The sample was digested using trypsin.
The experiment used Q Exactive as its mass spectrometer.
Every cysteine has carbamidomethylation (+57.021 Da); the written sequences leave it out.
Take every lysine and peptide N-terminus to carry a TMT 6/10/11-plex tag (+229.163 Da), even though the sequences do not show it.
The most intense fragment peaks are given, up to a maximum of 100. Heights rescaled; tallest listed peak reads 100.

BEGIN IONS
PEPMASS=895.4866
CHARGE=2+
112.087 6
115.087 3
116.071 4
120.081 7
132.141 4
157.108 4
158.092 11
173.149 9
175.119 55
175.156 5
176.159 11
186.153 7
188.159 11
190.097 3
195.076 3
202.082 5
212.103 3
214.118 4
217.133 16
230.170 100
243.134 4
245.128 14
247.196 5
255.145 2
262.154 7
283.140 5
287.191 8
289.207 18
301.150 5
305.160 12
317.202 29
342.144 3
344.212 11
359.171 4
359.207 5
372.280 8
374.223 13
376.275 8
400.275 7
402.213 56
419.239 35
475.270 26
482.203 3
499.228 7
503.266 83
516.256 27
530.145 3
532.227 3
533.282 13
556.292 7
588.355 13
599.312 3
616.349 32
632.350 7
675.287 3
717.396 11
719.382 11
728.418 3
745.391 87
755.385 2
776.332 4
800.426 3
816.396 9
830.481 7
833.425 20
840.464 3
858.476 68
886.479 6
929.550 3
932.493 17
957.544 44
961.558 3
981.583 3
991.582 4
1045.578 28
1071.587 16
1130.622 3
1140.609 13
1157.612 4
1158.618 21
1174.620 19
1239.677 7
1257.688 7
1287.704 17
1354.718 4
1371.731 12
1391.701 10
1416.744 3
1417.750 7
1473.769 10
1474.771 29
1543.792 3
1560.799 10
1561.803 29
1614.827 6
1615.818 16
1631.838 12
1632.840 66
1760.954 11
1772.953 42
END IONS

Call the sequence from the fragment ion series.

The precursor ion at m/z 895.4866 carries charge 2+, so its neutral mass is 1788.959 Da.

With water plus a proton (19.018) as the starting point, the y ladder from the C-terminus reads:
y1 175.119: +156.101 = R
y3 419.239: +244.120 = a gap that may be F + P, or L/I + M (this step gives no order)
y4 533.282: +114.043 = N
y5 632.350: +99.068 = V
y6 719.382: +87.032 = S
y7 833.425: +114.043 = N
y8 932.493: +99.068 = V
y9 1045.578: +113.085 = L/I
y10 1174.620: +129.042 = E
y11 1287.704: +113.084 = L/I
y12 1416.744: +129.040 = E
y13 1473.769: +57.025 = G
MH+ exceeds the last y ion by 316.20, corresponding to S with the terminal +229.16

b-ion ladder, read starting at the N-terminus, from a single proton (1.007):
b1 317.202: +316.195 = S with the terminal +229.16
b2 374.223: +57.021 = G
b3 503.266: +129.043 = E
b4 616.349: +113.083 = L/I
b5 745.391: +129.042 = E
b6 858.476: +113.085 = L/I
b7 957.544: +99.068 = V
b8 1071.587: +114.043 = N
b9 1158.618: +87.031 = S
b10 1257.688: +99.070 = V
b11 1371.731: +114.043 = N
What is left from the last b ion to MH+ less water: 400.22 = an unassigned stretch

The steps fix SGELELVNSVN[244.120 Da]R, where a mass stands for residues that they leave open. L = Leu or Ile.

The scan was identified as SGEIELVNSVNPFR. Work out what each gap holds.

Gap 244.120 -> PF (244.121)
Total: 1788.957 Da calculated, 1788.959 Da from the precursor.

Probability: 99%
Fragment annotation: imm R-NH3 (112.09), imm F (120.08), y1-H2O (157.11), y1-NH3 (158.09), y1 (175.12), int. NS (202.08), int. NP (212.10), int. VN (214.12), int. PF-CO (217.13), intact tag (230.17), int. EI (243.13), int. PF (245.13), int. VNS-H2O (283.14), a1 (289.21), int. VNS (301.15), y2-NH3 (305.16), b1 (317.20), int. NPF (359.17), b2 (374.22), y3-NH3 (402.21), y3 (419.24), a3 (475.27), b3 (503.27), y4-NH3 (516.26), y4 (533.28), a4 (588.36), b4 (616.35), y5 (632.35), a5 (717.40), y6 (719.38), b5 (745.39), y7-NH3 (816.40), a6 (830.48), y7 (833.43), b6-H2O (840.46), b6 (858.48), precursor-H2O 2+ (886.48), a7 (929.55), y8 (932.49), b7 (957.54), y9 (1045.58), b8 (1071.59), a9 (1130.62), b9-H2O (1140.61), b9 (1158.62), y10 (1174.62), b10-H2O (1239.68), b10 (1257.69), y11 (1287.70), b11 (1371.73), y12 (1416.74), y13 (1473.77)